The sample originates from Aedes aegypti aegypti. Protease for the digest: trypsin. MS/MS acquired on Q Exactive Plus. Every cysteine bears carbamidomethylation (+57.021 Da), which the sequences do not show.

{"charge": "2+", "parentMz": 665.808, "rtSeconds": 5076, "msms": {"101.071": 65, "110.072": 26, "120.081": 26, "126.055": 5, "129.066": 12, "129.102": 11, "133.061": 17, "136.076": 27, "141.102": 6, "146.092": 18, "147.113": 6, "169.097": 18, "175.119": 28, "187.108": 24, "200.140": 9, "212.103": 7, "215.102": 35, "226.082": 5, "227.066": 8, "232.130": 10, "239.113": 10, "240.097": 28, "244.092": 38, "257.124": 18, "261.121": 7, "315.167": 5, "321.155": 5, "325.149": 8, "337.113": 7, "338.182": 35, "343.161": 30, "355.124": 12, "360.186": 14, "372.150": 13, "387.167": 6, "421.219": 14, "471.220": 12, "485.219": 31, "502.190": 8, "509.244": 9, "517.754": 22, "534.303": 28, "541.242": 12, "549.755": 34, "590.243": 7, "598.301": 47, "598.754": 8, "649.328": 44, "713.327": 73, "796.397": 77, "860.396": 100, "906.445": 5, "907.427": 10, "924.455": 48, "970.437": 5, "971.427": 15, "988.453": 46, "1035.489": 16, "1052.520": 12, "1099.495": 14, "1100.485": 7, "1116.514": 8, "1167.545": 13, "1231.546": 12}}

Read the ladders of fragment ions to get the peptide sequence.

The precursor ion at m/z 665.808 carries charge 2+, so its neutral mass is 1329.601 Da.

y ladder, starting at 19.018 for water plus a proton, read from the C-terminus:
y1 175.119: +156.101 = R
y2 338.182: +163.063 = Y
y3 485.219: +147.037 = M(+15.99)
y4 598.301: +113.082 = L/I
y5 713.327: +115.026 = D
y6 860.396: +147.069 = F
y7 988.453: +128.057 = Q
y8 1116.514: +128.061 = Q
y9 1231.546: +115.032 = D
From the final y ion to the whole peptide (MH+): 99.06 = V

b series, N-terminal end first, starting from the mass of a proton (1.007):
b2 215.102: +214.095 = possibly D + V (order not shown)
b3 343.161: +128.059 = Q
b4 471.220: +128.059 = Q

For the matched peptide, VDQQFDLM[+15.9949]YR, the calculated mass is 1329.602 Da. Telling L from I takes more than these masses.

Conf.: firm
Labelled peaks: y6 = 860.396, y6-CH4SO = 796.397, y5 = 713.327, imm. Q = 101.071, y7-CH4SO = 924.455, y4 = 598.301, y7 = 988.453, y5-CH4SO = 649.328, internal DQ = 244.092, b2 = 215.102, y2 = 338.182, y8-H2O^2 = 549.755, y3 = 485.219, b3 = 343.161, y4-CH4SO = 534.303, y1 = 175.119, imm. Y = 136.076, imm. F = 120.081, a2 = 187.108, internal QQ = 257.124, y7-NH3 = 971.427, y8-NH3 = 1099.495, y3-CH4SO = 421.219, y9-CH4SO = 1167.545, internal DQQ = 372.150, y9 = 1231.546, y8-CH4SO = 1052.520, b4 = 471.220, b3-H2O = 325.149, y8 = 1116.514, a3 = 315.167, y2-NH3 = 321.155, y7-H2O = 970.437